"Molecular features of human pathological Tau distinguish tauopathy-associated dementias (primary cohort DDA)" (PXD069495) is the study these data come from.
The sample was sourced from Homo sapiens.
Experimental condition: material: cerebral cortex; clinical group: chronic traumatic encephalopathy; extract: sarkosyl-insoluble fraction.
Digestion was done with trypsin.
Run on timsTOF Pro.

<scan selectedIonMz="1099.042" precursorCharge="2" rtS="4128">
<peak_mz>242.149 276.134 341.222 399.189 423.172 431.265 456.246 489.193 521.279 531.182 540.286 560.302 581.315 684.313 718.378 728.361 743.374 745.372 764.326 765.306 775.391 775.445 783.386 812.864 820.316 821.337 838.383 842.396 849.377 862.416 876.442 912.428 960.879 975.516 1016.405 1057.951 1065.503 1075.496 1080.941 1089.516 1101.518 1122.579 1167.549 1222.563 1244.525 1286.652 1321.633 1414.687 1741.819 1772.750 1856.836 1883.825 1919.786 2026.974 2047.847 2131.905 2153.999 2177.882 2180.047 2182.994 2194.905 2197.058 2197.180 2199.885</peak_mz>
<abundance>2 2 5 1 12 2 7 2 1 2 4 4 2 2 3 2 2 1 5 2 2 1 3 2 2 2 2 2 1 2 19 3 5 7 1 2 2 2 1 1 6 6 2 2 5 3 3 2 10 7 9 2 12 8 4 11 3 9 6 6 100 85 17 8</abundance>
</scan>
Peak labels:
  242.149 b3
  341.222 b4
  431.265 y4
  456.246 b5
  560.302 y5
  718.378 y7
  775.391 y8
  783.386 b8
  862.416 y16-H2O++
  876.442 y9
  912.428 b9
  975.516 y10
  1075.496 b10
  1122.579 y11
  1222.563 b11
  1321.633 b12
  1414.687 y13
  1741.819 y16
  1856.836 y17
  2026.974 y19
  2197.058 precursor
Sequence: AVAVDPTEEYFVTGSAEGNIK (confidence 0.99)
Modified residues: none; Molecular formula: C97H149N23O35; Calculated monoisotopic mass: 2196.0586 Da; Species: Homo sapiens; Neutral mass: 2196.069 Da